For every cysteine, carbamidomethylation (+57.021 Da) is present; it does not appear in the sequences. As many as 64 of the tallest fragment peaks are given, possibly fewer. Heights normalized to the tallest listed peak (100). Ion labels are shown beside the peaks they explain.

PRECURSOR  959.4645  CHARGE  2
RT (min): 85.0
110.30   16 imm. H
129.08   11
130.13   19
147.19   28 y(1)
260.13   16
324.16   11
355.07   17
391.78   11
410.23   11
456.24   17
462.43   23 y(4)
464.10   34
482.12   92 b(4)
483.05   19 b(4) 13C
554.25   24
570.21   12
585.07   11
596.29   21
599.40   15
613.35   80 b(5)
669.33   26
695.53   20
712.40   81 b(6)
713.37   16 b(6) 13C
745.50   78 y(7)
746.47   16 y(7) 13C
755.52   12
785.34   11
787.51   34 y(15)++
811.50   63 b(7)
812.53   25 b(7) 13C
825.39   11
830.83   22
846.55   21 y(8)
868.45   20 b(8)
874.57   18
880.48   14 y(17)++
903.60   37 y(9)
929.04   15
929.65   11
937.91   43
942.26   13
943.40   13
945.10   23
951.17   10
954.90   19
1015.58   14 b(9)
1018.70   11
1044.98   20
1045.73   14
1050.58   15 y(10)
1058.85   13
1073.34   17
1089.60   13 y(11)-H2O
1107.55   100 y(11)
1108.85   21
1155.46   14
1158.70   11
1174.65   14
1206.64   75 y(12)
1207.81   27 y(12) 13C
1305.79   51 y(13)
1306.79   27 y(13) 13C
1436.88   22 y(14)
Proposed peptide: [+43.0058]-DVSHMVVGFGTPGEAMLK
P(correct): 0.80
Next best: -

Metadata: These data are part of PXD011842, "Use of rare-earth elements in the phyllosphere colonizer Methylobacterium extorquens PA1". The sample analysed here came from Methylorubrum extorquens PA1. Recorded for this sample: strain: PA1; material: bacterial cells. The proteins had been digested by trypsin. Recorded with HCD fragmentation (instrument: Orbitrap Fusion). Expect fragment mass errors of up to 0.5 m/z.